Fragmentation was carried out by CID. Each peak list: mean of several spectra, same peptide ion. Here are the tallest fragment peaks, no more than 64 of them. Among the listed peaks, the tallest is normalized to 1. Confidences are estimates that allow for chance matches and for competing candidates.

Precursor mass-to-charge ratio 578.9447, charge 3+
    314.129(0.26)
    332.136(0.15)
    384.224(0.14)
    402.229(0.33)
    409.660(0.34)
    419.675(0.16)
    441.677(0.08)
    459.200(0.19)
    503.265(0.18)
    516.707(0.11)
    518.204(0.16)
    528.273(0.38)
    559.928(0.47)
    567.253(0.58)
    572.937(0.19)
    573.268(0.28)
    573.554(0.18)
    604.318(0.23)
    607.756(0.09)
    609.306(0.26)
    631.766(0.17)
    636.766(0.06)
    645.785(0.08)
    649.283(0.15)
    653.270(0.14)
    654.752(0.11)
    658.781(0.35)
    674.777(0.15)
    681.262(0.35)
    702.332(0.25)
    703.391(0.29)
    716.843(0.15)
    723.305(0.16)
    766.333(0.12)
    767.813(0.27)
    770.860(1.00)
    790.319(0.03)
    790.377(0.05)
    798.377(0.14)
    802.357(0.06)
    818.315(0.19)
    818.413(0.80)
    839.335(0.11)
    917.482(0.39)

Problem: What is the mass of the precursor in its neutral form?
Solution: 1733.812 Da = 3 × (m/z − 1.00728).

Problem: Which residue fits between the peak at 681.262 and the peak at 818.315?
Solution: gap=137.053; residue=histidine (H); residue mass=137.059

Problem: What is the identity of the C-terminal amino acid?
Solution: Lysine, written K.

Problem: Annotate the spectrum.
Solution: 402.229 y4, 503.265 y5, 604.318 y6, 703.391 y7, 818.413 y8, 917.482 y9, 609.306 y11^2, 702.332 y13^2, 770.860 y14^2, 559.928 y15^3, 332.136 b3, 518.204 b5, 681.262 b6, 818.315 b7, 409.660 b7^2, 459.200 b8^2, 516.707 b9^2, 766.333 b14^2, 384.224 y4-H2O, 314.129 b3-H2O, 607.756 b11-H2O^2, 653.270 a6, 790.319 a7, 572.937 p-H2O^3, 573.268 p-NH3^3

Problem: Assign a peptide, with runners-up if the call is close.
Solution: GHHGEYHVDVTTPTGK 0.99